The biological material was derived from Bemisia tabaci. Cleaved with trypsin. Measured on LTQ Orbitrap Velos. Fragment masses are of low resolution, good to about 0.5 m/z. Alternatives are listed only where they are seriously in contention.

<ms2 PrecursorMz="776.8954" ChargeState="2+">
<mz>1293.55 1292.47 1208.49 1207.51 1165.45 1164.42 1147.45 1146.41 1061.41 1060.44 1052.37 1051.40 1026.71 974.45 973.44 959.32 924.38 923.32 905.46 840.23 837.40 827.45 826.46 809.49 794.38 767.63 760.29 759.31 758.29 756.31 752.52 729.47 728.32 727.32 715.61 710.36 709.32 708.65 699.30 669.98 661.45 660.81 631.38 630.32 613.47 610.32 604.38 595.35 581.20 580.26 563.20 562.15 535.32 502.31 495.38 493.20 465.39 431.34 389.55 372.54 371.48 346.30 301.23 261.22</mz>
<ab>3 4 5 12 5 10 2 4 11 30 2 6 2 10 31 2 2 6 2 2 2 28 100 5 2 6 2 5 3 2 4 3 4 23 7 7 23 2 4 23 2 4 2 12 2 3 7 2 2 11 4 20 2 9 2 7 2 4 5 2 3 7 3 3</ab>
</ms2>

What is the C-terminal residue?
K (lysine).

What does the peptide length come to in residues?
It contains 13 residues.

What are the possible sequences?
DVMFSFPVQIQNK [firm, 99%]

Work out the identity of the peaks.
{"y2": 261.22, "b3": 346.30, "b4": 493.20, "y4": 502.31, "b5-H2O": 562.15, "b5-H2O+i": 563.20, "b5": 580.26, "b5+i": 581.20, "y10^2": 604.38, "y5": 630.32, "y5+i": 631.38, "y11^2": 669.98, "a6": 699.30, "b6-H2O": 709.32, "b6-H2O+i": 710.36, "b6": 727.32, "b6+i": 728.32, "y7-NH3": 809.49, "y7": 826.46, "y7+i": 827.45, "b8-H2O": 905.46, "b8": 923.32, "b8+i": 924.38, "y8": 973.44, "y8+i": 974.45, "b9": 1051.40, "b9+i": 1052.37, "y9": 1060.44, "y9+i": 1061.41, "b10-H2O": 1146.41, "b10": 1164.42, "b10+i": 1165.45, "y10": 1207.51, "y10+i": 1208.49, "b11": 1292.47, "b11+i": 1293.55}